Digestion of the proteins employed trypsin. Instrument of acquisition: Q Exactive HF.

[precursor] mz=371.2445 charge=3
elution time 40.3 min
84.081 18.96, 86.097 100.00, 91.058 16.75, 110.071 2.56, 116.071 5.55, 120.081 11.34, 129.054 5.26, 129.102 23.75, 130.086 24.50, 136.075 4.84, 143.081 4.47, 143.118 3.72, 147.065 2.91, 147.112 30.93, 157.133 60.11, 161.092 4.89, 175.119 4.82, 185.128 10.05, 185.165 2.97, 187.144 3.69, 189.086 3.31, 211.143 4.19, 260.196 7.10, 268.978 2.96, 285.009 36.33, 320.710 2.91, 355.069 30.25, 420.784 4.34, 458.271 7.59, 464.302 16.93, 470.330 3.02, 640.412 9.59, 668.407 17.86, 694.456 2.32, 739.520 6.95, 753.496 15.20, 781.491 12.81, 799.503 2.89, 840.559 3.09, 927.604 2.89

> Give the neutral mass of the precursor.
It is 1110.712 Da, since (m/z − 1.00728) × 3 gives that value.

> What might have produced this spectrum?
ALSTLRPLLK
Match confidence: very high

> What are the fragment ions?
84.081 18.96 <Imm-K-17>, 86.097 100.00 <Imm-L/I>, 91.058 16.75 <unassigned>, 110.071 2.56 <unassigned>, 116.071 5.55 <unassigned>, 120.081 11.34 <unassigned>, 129.054 5.26 <unassigned>, 129.102 23.75 <y1-18>, 130.086 24.50 <y1-17>, 136.075 4.84 <unassigned>, 143.081 4.47 <unassigned>, 143.118 3.72 <unassigned>, 147.065 2.91 <unassigned>, 147.112 30.93 <y1>, 157.133 60.11 <a2>, 161.092 4.89 <internal ST-28>, 175.119 4.82 <unassigned>, 185.128 10.05 <b2>, 185.165 2.97 <unassigned>, 187.144 3.69 <y3(2+)>, 189.086 3.31 <internal ST>, 211.143 4.19 <internal PL>, 260.196 7.10 <y2>, 268.978 2.96 <unassigned>, 285.009 36.33 <unassigned>, 320.710 2.91 <unassigned>, 355.069 30.25 <unassigned>, 420.784 4.34 <y7(2+)>, 458.271 7.59 <internal STLR>, 464.302 16.93 <y8(2+)>, 470.330 3.02 <y4>, 640.412 9.59 <unassigned>, 668.407 17.86 <unassigned>, 694.456 2.32 <unassigned>, 739.520 6.95 <y6>, 753.496 15.20 <unassigned>, 781.491 12.81 <unassigned>, 799.503 2.89 <unassigned>, 840.559 3.09 <y7>, 927.604 2.89 <y8>

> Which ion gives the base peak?
Peak m/z 86.097 -> Imm-L/I: the immonium ion of leucine or isoleucine.

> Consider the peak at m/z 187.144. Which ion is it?
m/z: 187.144 | Ion: y3(2+) | Description: the last 3 residues (LLK), charge 2+

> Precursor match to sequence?
Against the calculated m/z of 371.2448, the error is -0.7 ppm.

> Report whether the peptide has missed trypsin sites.
No site was missed.